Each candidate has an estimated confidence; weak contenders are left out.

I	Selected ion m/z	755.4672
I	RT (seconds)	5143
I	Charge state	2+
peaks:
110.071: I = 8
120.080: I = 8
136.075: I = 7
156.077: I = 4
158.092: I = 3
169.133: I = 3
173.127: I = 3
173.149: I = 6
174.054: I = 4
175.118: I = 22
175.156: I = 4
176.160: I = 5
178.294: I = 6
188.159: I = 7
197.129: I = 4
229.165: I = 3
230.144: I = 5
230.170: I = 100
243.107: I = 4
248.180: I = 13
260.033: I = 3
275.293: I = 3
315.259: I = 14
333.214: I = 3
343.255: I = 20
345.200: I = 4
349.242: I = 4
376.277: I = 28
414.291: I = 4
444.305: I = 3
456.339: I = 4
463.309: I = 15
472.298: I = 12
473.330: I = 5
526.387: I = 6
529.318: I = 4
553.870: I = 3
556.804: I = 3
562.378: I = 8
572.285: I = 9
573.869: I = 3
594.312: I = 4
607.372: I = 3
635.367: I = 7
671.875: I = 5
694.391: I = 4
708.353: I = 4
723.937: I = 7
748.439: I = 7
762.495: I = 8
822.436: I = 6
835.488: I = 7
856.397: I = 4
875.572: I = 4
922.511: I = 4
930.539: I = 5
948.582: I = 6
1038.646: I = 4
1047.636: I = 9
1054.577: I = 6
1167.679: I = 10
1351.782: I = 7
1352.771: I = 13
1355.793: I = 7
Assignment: [TMT6plex]-LEYLSLVSK[TMT6plex]
Match confidence: 99%
Monoisotopic mass: 1508.9220 Da
Mass error: -1.4 ppm
Matched intensity: 53%
Backbone bonds with an ion: 8 of 8
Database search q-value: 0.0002
Order not shown by the fragments: none
Explained peaks:
376.277 → y1 +K[TMT6plex]
463.309 → y2 +S
562.378 → y3 +V
762.495 → y5 +SL
875.572 → y6 +L
1038.646 → y7 +Y
1167.679 → y8 +E
343.255 → b1 +[TMT6plex]-L
472.298 → b2 +E
635.367 → b3 +Y
748.439 → b4 +L
835.488 → b5 +S
1047.636 → b7 +LV
930.539 → b6-H2O
315.259 → a1
444.305 → a2
607.372 → a3
136.075 → imm Y
230.170 → cleaved tag

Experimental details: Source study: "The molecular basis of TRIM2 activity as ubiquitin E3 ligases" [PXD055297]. Species listed for the study: Homo sapiens and Mus musculus. The sample: method: TMT isobaric labelling, high pH reversed-phase fractionation, nanoLC-MS/MS DDA; fraction: fraction 7. Digestion protease: trypsin. MS2 fragmentation method: HCD.